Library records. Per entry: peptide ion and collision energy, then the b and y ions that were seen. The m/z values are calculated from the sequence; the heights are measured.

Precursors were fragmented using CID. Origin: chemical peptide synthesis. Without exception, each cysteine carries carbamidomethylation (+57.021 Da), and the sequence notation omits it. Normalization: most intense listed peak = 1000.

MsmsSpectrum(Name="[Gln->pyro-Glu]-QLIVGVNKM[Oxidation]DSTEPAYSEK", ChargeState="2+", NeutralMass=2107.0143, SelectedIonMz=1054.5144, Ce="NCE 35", mz_array=[338.207,363.187,437.276,494.297,526.251,549.287,593.366,597.288,694.341,701.314,758.335,807.869,823.383,835.504,836.380,873.424,885.914,916.940,924.431,942.456,982.539,998.998,1011.463,1097.566,1126.490,1184.598,1273.525,1401.620,1414.688,1515.663,1582.778,1614.732,1671.753,1745.841,1832.874,1961.916], intensity_array=[60,140,90,270,130,10,70,50,1000,30,150,50,140,10,330,10,290,10,90,90,40,10,490,230,190,20,190,90,130,200,20,10,60,40,10,20], annotation=["b3","y3","b4","b5","y4","b10²⁺","b6","y5","y6","y12²⁺","y13²⁺","y14²⁺","y7","b8","y15²⁺","b16²⁺","y16²⁺","b17²⁺","y8","y17²⁺","b9","y18²⁺","y9","b10","y10","b11","y11","y12","b13","y13","b15","y14","y15","b16","b17","b18"])

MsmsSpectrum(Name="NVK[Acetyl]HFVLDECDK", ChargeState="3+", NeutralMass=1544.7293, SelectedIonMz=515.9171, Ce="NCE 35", mz_array=[214.119,333.624,334.679,384.224,390.166,422.170,439.700,440.756,498.269,551.213,562.790,581.763,666.240,668.352,700.319,716.350,767.420,779.324,878.392,880.504,1025.461], intensity_array=[100,20,50,150,140,20,10,100,90,80,20,50,1000,100,20,70,110,410,30,10,10], annotation=["b2","y5²⁺","b5²⁺","b3","y6²⁺","y3","y7²⁺","b7²⁺","b8²⁺","y4","b9²⁺","y9²⁺","y5","b5","b11²⁺","y11²⁺","b6","y6","y7","b7","y8"])

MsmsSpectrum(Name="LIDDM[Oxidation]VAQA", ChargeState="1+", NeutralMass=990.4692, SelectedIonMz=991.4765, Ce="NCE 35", mz_array=[388.219,457.229,535.254,604.265,650.281,703.333,765.308,774.370,902.429], intensity_array=[10,10,30,70,30,380,70,410,1000], annotation=["y4","b4","y5","b5","y6","b6","y7","b7","b8"])

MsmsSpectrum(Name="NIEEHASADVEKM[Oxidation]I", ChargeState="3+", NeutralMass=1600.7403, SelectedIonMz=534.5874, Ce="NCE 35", mz_array=[228.134,279.137,318.175,347.661,357.177,375.689,391.177,407.232,411.207,426.696,454.723,484.209,486.219,490.242,558.771,598.265,623.278,635.343,662.312,687.814,694.315,735.830,744.356,750.370,781.348,821.407,852.385,967.412], intensity_array=[80,30,40,10,20,50,30,50,40,30,30,120,40,230,20,30,60,60,50,1000,10,310,30,80,20,20,30,30], annotation=["b2","y2","y5²⁺","b6²⁺","b3","y6²⁺","b7²⁺","y3","y7²⁺","b8²⁺","y8²⁺","b9²⁺","b4","y9²⁺","y10²⁺","b11²⁺","b5","y5","b12²⁺","y12²⁺","b6","b13²⁺","y13²⁺","y6","b7","y7","b8","b9"])

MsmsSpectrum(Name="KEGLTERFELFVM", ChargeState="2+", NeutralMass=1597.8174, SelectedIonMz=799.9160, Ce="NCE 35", mz_array=[249.127,471.249,509.279,529.298,545.780,602.322,638.322,642.836,658.341,671.347,675.856,725.390,735.869,785.390,814.442,941.491,961.510,1070.534,1090.553,1171.582,1203.637,1341.687,1350.705,1470.730], intensity_array=[10,10,10,20,30,90,10,10,30,10,300,1000,30,20,20,20,10,20,60,30,60,40,50,30], annotation=["y2","y7²⁺","y4","b5","b9²⁺","b10²⁺","y5","y10²⁺","b6","y11²⁺","b11²⁺","b12²⁺","y12²⁺","y6","b7","y7","b8","y8","b9","y9","b10","y11","b11","y12"])

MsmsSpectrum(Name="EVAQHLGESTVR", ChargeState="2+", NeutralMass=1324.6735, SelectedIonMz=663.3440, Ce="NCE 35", mz_array=[229.118,300.155,375.235,428.214,449.741,462.267,513.770,549.289,565.273,576.288,591.310,598.823,648.331,678.357,735.378,761.415,864.421,898.474,951.453,1026.533,1097.570], intensity_array=[26,51,51,103,410,410,77,846,256,51,179,385,1000,359,51,718,231,718,26,77,154], annotation=["b2","b3","y3","b4","y8²⁺","y4","y9²⁺","y10²⁺","b5","b11²⁺","y5","y11²⁺","y6","b6","b7","y7","b8","y8","b9","y9","y10"])

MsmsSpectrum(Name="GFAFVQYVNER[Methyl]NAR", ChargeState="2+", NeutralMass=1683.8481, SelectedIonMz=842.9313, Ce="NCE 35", mz_array=[276.134,360.199,423.203,436.738,518.270,522.271,530.316,582.299,631.834,650.330,659.358,663.336,705.368,720.357,740.886,755.875,773.401,813.393,814.421,872.470,912.461,1026.504,1035.533,1155.547,1163.592,1262.660,1325.664,1439.707,1480.766,1510.744], intensity_array=[340,210,250,40,20,280,350,140,240,140,110,30,140,10,150,90,140,220,1000,20,150,40,110,100,90,60,140,150,20,450], annotation=["b3","y3","b4","y7²⁺","y8²⁺","b5","y4","y9²⁺","y10²⁺","b6","y5","b11²⁺","y11²⁺","b12²⁺","y12²⁺","b13²⁺","y6","b7","y13²⁺","y7","b8","b9","y8","b10","y9","y10","b11","b12","y12","b13"])

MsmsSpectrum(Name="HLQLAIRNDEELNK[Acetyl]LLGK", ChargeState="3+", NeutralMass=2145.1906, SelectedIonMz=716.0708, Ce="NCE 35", mz_array=[251.150,317.218,379.209,414.271,430.302,473.783,492.293,531.296,543.314,563.330,595.817,600.408,657.849,660.339,676.414,735.899,773.902,792.441,827.535,858.955,884.502,915.497,946.558,948.531,956.578,972.039,1000.550,1005.073,1085.620,1190.628], intensity_array=[120,50,20,20,30,10,40,100,20,20,50,30,10,90,50,20,80,60,90,220,120,150,10,1000,50,160,90,380,60,20], annotation=["b2","y3","b3","y7²⁺","y4","b8²⁺","b4","b9²⁺","y9²⁺","b5","b10²⁺","y5","y11²⁺","b11²⁺","b6","y12²⁺","b13²⁺","y13²⁺","y7","b14²⁺","y15²⁺","b15²⁺","b8","y16²⁺","y8","b16²⁺","b17²⁺","y17²⁺","y9","b10"])

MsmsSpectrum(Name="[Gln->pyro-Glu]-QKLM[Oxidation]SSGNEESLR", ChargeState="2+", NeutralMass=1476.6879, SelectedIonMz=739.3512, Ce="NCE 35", mz_array=[240.134,288.203,353.218,375.235,423.195,500.254,504.278,563.246,587.286,619.788,633.320,652.295,674.318,683.835,731.339,747.363,804.385,845.382,891.417,974.425,978.449,1103.467,1125.484,1190.499,1238.568,1303.583], intensity_array=[50,30,160,230,10,170,290,40,70,100,180,10,60,10,50,100,570,50,560,60,1000,70,290,30,140,40], annotation=["b2","y2","b3","y3","b8²⁺","b4","y4","y10²⁺","b5","y11²⁺","y5","b12²⁺","b6","y12²⁺","b7","y6","y7","b8","y8","b9","y9","b10","y10","b11","y11","b12"])

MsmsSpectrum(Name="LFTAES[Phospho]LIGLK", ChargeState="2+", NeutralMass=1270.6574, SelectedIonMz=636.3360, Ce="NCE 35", mz_array=[260.197,261.160,317.218,355.696,362.207,420.217,430.302,433.245,455.736,543.386,562.287,579.794,710.385,729.286,839.427,842.370,910.465,955.454,1011.512,1012.475,1125.559], intensity_array=[40,260,380,20,130,30,190,70,50,90,100,230,190,20,180,30,280,40,1000,320,70], annotation=["y2","b2","y3","y6²⁺","b3","y7²⁺","y4","b4","y8²⁺","y5","b5","y10²⁺","y6","b6","y7","b7","y8","b8","y9","b9","b10"])

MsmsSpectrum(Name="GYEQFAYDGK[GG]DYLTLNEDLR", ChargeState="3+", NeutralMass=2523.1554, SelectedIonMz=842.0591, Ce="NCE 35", mz_array=[288.203,323.661,350.135,380.203,403.230,478.193,487.269,532.273,568.801,625.262,626.314,637.278,646.315,694.791,696.299,747.383,759.400,775.894,776.323,833.408,859.362,860.447,883.389,914.939,939.931,950.458,973.531,974.389,996.952,1023.992,1031.411,1061.474,1088.021,1118.987,1136.595,1152.543,1175.529,1251.622,1273.548,1388.575,1551.639,1664.723,1665.808], intensity_array=[150,10,80,10,60,80,60,160,40,230,90,40,810,90,260,80,530,220,400,270,170,1000,170,390,190,710,280,300,90,210,40,90,320,70,60,120,80,60,40,60,30,40,10], annotation=["y2","y5²⁺","b3","y6²⁺","y3","b4","y8²⁺","y4","y9²⁺","b5","y10²⁺","b10²⁺","y5","b11²⁺","b6","y11²⁺","y6","y12²⁺","b12²⁺","y13²⁺","b7","y7","b14²⁺","y14²⁺","b15²⁺","y15²⁺","y8","b8","b16²⁺","y16²⁺","b9","b17²⁺","y17²⁺","b18²⁺","y9","y18²⁺","b19²⁺","y10","b10","b11","b12","b13","y13"])

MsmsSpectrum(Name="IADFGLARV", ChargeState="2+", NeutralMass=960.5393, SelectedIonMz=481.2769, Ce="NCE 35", mz_array=[185.128,229.658,274.187,300.155,331.703,345.224,389.216,422.737,424.735,447.224,458.309,504.245,515.330,617.329,662.398,688.366,777.425,844.468,848.462], intensity_array=[290,10,70,300,20,290,60,740,130,250,330,120,730,180,360,40,1000,140,170], annotation=["b2","y4²⁺","y2","b3","y6²⁺","y3","y7²⁺","b8²⁺","y8²⁺","b4","y4","b5","y5","b6","y6","b7","y7","b8","y8"])

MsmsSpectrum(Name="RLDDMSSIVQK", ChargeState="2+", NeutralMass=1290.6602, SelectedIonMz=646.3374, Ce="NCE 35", mz_array=[270.192,275.171,287.682,316.147,374.240,385.219,403.179,454.231,459.721,487.324,500.246,509.255,568.287,573.285,574.356,631.287,661.388,718.319,792.428,805.351,907.455,918.435,1017.503,1022.482,1135.566,1145.562], intensity_array=[41,153,31,41,214,326,41,31,51,51,888,31,31,82,92,122,51,82,541,326,184,888,1000,31,31,418], annotation=["b2","y2","y5²⁺","b5²⁺","y3","b3","b7²⁺","y8²⁺","b8²⁺","y4","b4","b9²⁺","y10²⁺","b10²⁺","y5","b5","y6","b6","y7","b7","y8","b8","b9","y9","y10","b10"])

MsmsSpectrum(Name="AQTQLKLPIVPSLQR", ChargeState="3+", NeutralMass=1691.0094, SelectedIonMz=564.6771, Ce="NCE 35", mz_array=[301.151,335.698,350.211,392.240,416.262,440.766,455.279,497.308,503.294,511.821,542.293,546.842,595.369,600.346,638.885,670.388,699.415,783.472,812.499,909.552,993.609,1092.678], intensity_array=[280,40,70,130,20,80,1000,190,60,30,20,980,10,810,20,160,90,440,20,200,70,80], annotation=["b3","b6²⁺","y6²⁺","b7²⁺","y3","b8²⁺","y8²⁺","b9²⁺","y4","y9²⁺","b5","b10²⁺","b11²⁺","y5","b12²⁺","b6","y6","b7","y7","y8","b9","b10"])